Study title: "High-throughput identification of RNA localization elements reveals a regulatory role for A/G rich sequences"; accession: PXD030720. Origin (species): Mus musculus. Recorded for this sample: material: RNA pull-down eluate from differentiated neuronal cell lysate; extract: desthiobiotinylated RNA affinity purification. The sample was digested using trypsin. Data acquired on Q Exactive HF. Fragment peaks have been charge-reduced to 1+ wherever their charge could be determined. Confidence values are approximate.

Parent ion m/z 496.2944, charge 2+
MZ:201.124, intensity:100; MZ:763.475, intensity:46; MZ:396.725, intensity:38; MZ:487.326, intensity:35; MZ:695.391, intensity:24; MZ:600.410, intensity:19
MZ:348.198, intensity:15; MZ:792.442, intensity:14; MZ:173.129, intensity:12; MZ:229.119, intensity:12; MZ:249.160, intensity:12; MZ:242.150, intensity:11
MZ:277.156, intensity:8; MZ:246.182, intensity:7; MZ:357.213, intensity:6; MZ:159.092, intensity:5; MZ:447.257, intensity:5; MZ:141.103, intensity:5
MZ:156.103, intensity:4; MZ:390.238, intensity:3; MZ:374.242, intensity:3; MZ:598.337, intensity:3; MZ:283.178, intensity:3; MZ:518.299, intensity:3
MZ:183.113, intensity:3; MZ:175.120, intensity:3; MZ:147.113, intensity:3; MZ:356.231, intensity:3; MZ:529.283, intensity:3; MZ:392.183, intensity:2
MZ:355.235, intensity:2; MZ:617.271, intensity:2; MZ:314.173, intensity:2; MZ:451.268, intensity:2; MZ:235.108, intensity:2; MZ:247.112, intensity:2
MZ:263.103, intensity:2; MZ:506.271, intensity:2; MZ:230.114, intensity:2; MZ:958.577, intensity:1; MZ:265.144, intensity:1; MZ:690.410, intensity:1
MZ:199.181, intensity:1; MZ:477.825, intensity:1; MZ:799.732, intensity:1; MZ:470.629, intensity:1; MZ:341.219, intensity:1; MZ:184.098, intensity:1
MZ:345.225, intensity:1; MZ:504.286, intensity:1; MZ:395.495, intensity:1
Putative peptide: DIYILQVK
ID confidence: secure, 99%
Mods: none
Chemical formula: C47H78N10O13
Calculated mass: 990.5750 Da
Matched intensity: 63%
Backbone bonds with an ion: 6 of 7
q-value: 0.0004
Source protein: NACHT, LRR and PYD domains-containing protein 4C (Nlrp4c, Q3TKR3)
Species: Mus musculus
Observed mass: 990.574 Da
Residues whose order the peaks leave open: D1-I2
Fragment annotation:
MZ:201.124, intensity:100, label:a2; MZ:763.475, intensity:46, label:y6; MZ:396.725, intensity:38, label:none; MZ:487.326, intensity:35, label:y4; MZ:695.391, intensity:24, label:none; MZ:600.410, intensity:19, label:y5
MZ:348.198, intensity:15, label:none; MZ:792.442, intensity:14, label:none; MZ:173.129, intensity:12, label:none; MZ:229.119, intensity:12, label:b2; MZ:249.160, intensity:12, label:int. IY-CO; MZ:242.150, intensity:11, label:int. LQ
MZ:277.156, intensity:8, label:int. IY; MZ:246.182, intensity:7, label:y2; MZ:357.213, intensity:6, label:y3-NH3; MZ:159.092, intensity:5, label:none; MZ:447.257, intensity:5, label:none; MZ:141.103, intensity:5, label:none
MZ:156.103, intensity:4, label:none; MZ:390.238, intensity:3, label:int. IYI; MZ:374.242, intensity:3, label:y3; MZ:598.337, intensity:3, label:none; MZ:283.178, intensity:3, label:none; MZ:518.299, intensity:3, label:int. YILQ
MZ:183.113, intensity:3, label:none; MZ:175.120, intensity:3, label:none; MZ:147.113, intensity:3, label:y1; MZ:356.231, intensity:3, label:y3-H2O; MZ:529.283, intensity:3, label:none; MZ:392.183, intensity:2, label:b3
MZ:355.235, intensity:2, label:int. ILQ; MZ:617.271, intensity:2, label:none; MZ:314.173, intensity:2, label:none; MZ:451.268, intensity:2, label:none; MZ:235.108, intensity:2, label:none; MZ:247.112, intensity:2, label:none
MZ:263.103, intensity:2, label:none; MZ:506.271, intensity:2, label:none; MZ:230.114, intensity:2, label:none; MZ:958.577, intensity:1, label:none; MZ:265.144, intensity:1, label:none; MZ:690.410, intensity:1, label:none
MZ:199.181, intensity:1, label:none; MZ:477.825, intensity:1, label:none; MZ:799.732, intensity:1, label:none; MZ:470.629, intensity:1, label:none; MZ:341.219, intensity:1, label:int. LQV; MZ:184.098, intensity:1, label:none
MZ:345.225, intensity:1, label:none; MZ:504.286, intensity:1, label:none; MZ:395.495, intensity:1, label:none